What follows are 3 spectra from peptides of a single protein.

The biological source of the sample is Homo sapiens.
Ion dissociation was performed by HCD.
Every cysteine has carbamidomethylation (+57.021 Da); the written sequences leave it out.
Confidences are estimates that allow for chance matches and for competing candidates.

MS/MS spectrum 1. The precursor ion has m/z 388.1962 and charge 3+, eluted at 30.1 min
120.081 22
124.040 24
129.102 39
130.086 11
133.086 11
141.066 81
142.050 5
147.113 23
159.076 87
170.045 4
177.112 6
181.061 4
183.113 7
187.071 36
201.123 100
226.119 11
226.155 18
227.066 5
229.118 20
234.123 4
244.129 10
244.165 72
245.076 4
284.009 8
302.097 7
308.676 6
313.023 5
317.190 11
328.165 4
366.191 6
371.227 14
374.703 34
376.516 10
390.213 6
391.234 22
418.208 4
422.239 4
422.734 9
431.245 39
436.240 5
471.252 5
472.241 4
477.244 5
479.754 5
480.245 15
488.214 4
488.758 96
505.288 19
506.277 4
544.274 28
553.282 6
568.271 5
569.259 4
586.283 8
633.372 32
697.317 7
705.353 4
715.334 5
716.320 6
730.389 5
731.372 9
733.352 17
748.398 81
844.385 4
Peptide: GEDLDKNFPK (0.99)
Fragment ions:
120.081 22 imm F
124.040 24 none
129.102 39 y1-H2O
130.086 11 y1-NH3
133.086 11 none
141.066 81 none
142.050 5 none
147.113 23 y1
159.076 87 a2
170.045 4 none
177.112 6 none
181.061 4 none
183.113 7 none
187.071 36 b2
201.123 100 internal-DL-CO
226.119 11 none
226.155 18 y2-H2O
227.066 5 internal-ED-H2O
229.118 20 internal-DL
234.123 4 none
244.129 10 internal-DK
244.165 72 y2
245.076 4 internal-ED
284.009 8 none
302.097 7 b3
308.676 6 y5-NH3²⁺
313.023 5 none
317.190 11 y5²⁺
328.165 4 none
366.191 6 y6-NH3²⁺
371.227 14 none
374.703 34 y6²⁺
376.516 10 none
390.213 6 internal-KNF
391.234 22 y3
418.208 4 none
422.239 4 y7-H2O²⁺
422.734 9 y7-NH3²⁺
431.245 39 y7²⁺
436.240 5 none
471.252 5 none
472.241 4 internal-DLDK
477.244 5 none
479.754 5 y8-H2O²⁺
480.245 15 y8-NH3²⁺
488.214 4 none
488.758 96 y8²⁺
505.288 19 none
506.277 4 none
544.274 28 y9-H2O²⁺
553.282 6 y9²⁺
568.271 5 none
569.259 4 none
586.283 8 none
633.372 32 y5
697.317 7 none
705.353 4 none
715.334 5 none
716.320 6 none
730.389 5 y6-H2O
731.372 9 y6-NH3
733.352 17 none
748.398 81 y6
844.385 4 none

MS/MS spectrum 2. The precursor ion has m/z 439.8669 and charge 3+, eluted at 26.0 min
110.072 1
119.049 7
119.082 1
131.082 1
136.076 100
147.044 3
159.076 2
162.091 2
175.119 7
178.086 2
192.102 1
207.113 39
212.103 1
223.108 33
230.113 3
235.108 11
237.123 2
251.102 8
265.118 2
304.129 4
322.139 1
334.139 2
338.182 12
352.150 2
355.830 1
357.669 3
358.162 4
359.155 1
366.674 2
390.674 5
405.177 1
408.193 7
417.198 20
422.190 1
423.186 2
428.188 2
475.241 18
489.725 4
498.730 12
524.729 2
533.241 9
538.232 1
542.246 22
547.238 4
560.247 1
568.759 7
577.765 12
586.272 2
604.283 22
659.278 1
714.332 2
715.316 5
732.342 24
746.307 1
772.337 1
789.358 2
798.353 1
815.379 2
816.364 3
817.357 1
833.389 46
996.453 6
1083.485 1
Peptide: YASYTQEHYR (0.99)
Fragment ions:
110.072 1 imm H
119.049 7 none
119.082 1 none
131.082 1 internal-AS-CO
136.076 100 imm Y
147.044 3 none
159.076 2 internal-AS
162.091 2 none
175.119 7 y1
178.086 2 none
192.102 1 none
207.113 39 a2
212.103 1 internal-TQ-H2O
223.108 33 internal-SY-CO
230.113 3 internal-TQ
235.108 11 b2
237.123 2 internal-YT-CO
251.102 8 internal-SY
265.118 2 internal-YT
304.129 4 b3-H2O
322.139 1 b3
334.139 2 internal-SYT-H2O
338.182 12 y2
352.150 2 internal-SYT
355.830 1 none
357.669 3 y5-H2O²⁺
358.162 4 y5-NH3²⁺
359.155 1 internal-TQE
366.674 2 y5²⁺
390.674 5 none
405.177 1 none
408.193 7 y6-H2O²⁺
417.198 20 y6²⁺
422.190 1 none
423.186 2 internal-ASYT
428.188 2 none
475.241 18 y3
489.725 4 y7-H2O²⁺
498.730 12 y7²⁺
524.729 2 none
533.241 9 y8-H2O²⁺
538.232 1 none
542.246 22 y8²⁺
547.238 4 none
560.247 1 none
568.759 7 y9-H2O²⁺
577.765 12 y9²⁺
586.272 2 y4-H2O
604.283 22 y4
659.278 1 none
714.332 2 y5-H2O
715.316 5 y5-NH3
732.342 24 y5
746.307 1 none
772.337 1 none
789.358 2 none
798.353 1 none
815.379 2 y6-H2O
816.364 3 y6-NH3
817.357 1 none
833.389 46 y6
996.453 6 y7
1083.485 1 y8

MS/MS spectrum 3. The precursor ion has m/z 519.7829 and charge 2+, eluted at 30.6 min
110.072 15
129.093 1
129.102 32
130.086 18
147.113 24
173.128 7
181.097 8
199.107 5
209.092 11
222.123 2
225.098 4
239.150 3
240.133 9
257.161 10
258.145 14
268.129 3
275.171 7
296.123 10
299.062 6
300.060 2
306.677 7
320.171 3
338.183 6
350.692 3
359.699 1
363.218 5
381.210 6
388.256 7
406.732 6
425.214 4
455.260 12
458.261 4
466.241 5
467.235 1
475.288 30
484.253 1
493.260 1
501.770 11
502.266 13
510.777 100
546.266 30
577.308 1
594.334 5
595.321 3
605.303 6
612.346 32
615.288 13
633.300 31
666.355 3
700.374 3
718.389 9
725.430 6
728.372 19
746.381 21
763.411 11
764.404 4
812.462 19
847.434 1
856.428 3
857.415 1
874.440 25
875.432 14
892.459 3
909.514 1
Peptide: EPSLHSLQK (0.99)
Fragment ions:
110.072 15 imm H
129.093 1 none
129.102 32 y1-H2O
130.086 18 y1-NH3
147.113 24 y1
173.128 7 none
181.097 8 none
199.107 5 a2
209.092 11 b2-H2O
222.123 2 none
225.098 4 internal-HS
239.150 3 none
240.133 9 none
257.161 10 y2-H2O
258.145 14 y2-NH3
268.129 3 none
275.171 7 y2
296.123 10 b3-H2O
299.062 6 none
300.060 2 none
306.677 7 y5²⁺
320.171 3 internal-SLH-H2O
338.183 6 internal-SLH
350.692 3 none
359.699 1 none
363.218 5 y6²⁺
381.210 6 none
388.256 7 y3
406.732 6 y7²⁺
425.214 4 internal-SLHS
455.260 12 y8²⁺
458.261 4 y4-NH3
466.241 5 internal-HSLQ
467.235 1 none
475.288 30 y4
484.253 1 none
493.260 1 none
501.770 11 none
502.266 13 none
510.777 100 precursor-H2O²⁺
546.266 30 b5-H2O
577.308 1 none
594.334 5 y5-H2O
595.321 3 y5-NH3
605.303 6 none
612.346 32 y5
615.288 13 none
633.300 31 b6-H2O
666.355 3 none
700.374 3 none
718.389 9 none
725.430 6 y6
728.372 19 none
746.381 21 b7-H2O
763.411 11 none
764.404 4 none
812.462 19 y7
847.434 1 none
856.428 3 none
857.415 1 none
874.440 25 b8-H2O
875.432 14 b8-NH3
892.459 3 b8
909.514 1 y8

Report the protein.
Protein-lysine methyltransferase METTL21C (METTL21C, Q5VZV1).

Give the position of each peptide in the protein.
EPSLHSLQK (49-57), YASYTQEHYR (63-72), GEDLDKNFPK (173-182).

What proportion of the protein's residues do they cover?
A total of 29 of 264 residues (11%).